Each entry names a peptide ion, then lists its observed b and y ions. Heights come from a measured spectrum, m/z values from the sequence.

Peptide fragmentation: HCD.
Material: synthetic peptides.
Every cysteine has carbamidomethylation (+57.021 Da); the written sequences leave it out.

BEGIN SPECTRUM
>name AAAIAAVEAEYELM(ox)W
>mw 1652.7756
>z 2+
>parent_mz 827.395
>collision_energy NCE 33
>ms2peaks
143.081/360 b2
205.097/519 y1
214.119/999 b3
327.203/519 b4
352.133/949 y2
398.240/480 b5
465.217/210 y3
469.277/450 b6
568.345/260 b7
697.388/200 b8
768.425/120 b9
897.468/140 b10
1060.531/80 b11
1189.573/50 b12
END SPECTRUM

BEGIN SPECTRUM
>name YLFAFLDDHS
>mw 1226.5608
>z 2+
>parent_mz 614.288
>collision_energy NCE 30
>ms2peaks
106.050/40 y1
243.109/180 y2
277.155/799 b2
358.136/140 y3
424.223/190 b3
473.163/200 y4
476.214/40 y8(2+)
495.260/40 b4
586.247/250 y5
733.315/539 y6
804.352/559 y7
951.421/999 y8
1064.505/80 y9
END SPECTRUM

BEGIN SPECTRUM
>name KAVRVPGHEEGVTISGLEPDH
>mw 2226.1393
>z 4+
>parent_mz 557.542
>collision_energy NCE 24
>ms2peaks
156.077/150 y1
184.582/10 y3(2+)
271.104/10 y2
305.645/100 y5(2+)
334.156/50 y6(2+)
368.156/509 y3
377.672/260 y7(2+)
387.544/20 b11(3+)
420.567/30 b12(3+)
434.214/60 y8(2+)
454.249/320 b13(3+)
484.738/20 y9(2+)
487.780/10 b9(2+)
491.944/50 b14(3+)
497.199/260 y4
520.955/200 b15(3+)
539.962/50 b16(3+)
552.301/20 b10(2+)
554.377/30 b5
580.812/80 b11(2+)
610.283/140 y5
620.671/40 b18(3+)
630.346/340 b12(2+)
667.305/480 y6
680.870/999 b13(2+)
737.412/400 b14(2+)
754.337/719 y7
780.928/130 b15(2+)
809.439/340 b16(2+)
865.981/70 b17(2+)
867.421/70 y8
968.468/20 y9
END SPECTRUM

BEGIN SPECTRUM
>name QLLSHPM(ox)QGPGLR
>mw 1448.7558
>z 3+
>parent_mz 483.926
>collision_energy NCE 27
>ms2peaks
175.119/50 y1
221.642/100 y4(2+)
242.150/140 b2
250.153/40 y5(2+)
314.182/20 y6(2+)
345.224/30 y3
412.210/40 b7(2+)
436.226/999 y8(2+)
442.277/340 y4
499.299/230 y5
504.750/220 b9(2+)
548.272/769 y10(2+)
604.814/979 y11(2+)
627.357/170 y6
661.356/140 y12(2+)
774.393/40 y7
823.413/20 b7
871.445/320 y8
END SPECTRUM